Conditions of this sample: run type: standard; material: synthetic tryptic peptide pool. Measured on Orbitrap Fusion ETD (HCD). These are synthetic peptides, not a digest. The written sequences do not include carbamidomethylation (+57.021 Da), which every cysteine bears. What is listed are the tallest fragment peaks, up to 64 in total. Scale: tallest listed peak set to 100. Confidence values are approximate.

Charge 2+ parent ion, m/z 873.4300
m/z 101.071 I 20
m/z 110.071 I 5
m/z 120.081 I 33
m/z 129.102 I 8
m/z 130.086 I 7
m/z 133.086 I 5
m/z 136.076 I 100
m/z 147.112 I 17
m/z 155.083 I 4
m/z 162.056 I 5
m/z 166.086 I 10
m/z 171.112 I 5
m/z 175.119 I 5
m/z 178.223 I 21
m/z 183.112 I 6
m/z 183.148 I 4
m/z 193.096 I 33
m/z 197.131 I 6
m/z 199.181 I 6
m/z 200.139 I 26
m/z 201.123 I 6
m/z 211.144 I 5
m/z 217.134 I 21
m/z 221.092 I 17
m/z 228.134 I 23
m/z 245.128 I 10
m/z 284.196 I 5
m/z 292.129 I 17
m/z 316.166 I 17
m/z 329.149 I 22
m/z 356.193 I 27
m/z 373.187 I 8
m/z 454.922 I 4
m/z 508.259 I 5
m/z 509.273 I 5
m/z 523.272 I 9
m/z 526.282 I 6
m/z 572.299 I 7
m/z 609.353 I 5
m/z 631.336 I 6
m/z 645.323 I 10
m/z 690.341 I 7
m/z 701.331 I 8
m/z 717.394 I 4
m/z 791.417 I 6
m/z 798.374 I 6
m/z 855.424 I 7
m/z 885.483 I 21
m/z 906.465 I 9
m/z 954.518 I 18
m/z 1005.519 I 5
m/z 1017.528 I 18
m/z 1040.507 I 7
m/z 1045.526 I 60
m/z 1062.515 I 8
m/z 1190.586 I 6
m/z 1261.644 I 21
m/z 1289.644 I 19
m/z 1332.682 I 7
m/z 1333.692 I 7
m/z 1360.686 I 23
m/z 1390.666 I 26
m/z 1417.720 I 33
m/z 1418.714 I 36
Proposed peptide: NLQPRIYCPFAGYF - 0.99
PTMs: only the fixed ones; Monoisotopic mass: 1744.8395 Da; Precursor error: +3.4 ppm; Explained intensity: 75%; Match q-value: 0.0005; Order taken from the database: N1-L2, P4-R5, I6-Y7, P9-F10
Peaks accounted for:
101.071,immonium Q
120.081,immonium F
136.076,immonium Y
166.086,y1
193.096,int. GY-28
200.139,a2
217.134,int. PF-28
221.092,int. GY
228.134,b2
245.128,int. PF
292.129,int. AGY
316.166,int. PFA
329.149,y2
356.193,b3
373.187,int. PFAG
523.272,b8^2
609.353,b5
645.323,b10^2
690.341,int. PRIYC
701.331,y6
885.483,b7
1017.528,a8
1045.526,b8
1261.644,a10
1289.644,b10
1332.682,a11
1333.692,a11 iso1
1360.686,b11
1390.666,y11
1417.720,b12
1418.714,b12 iso1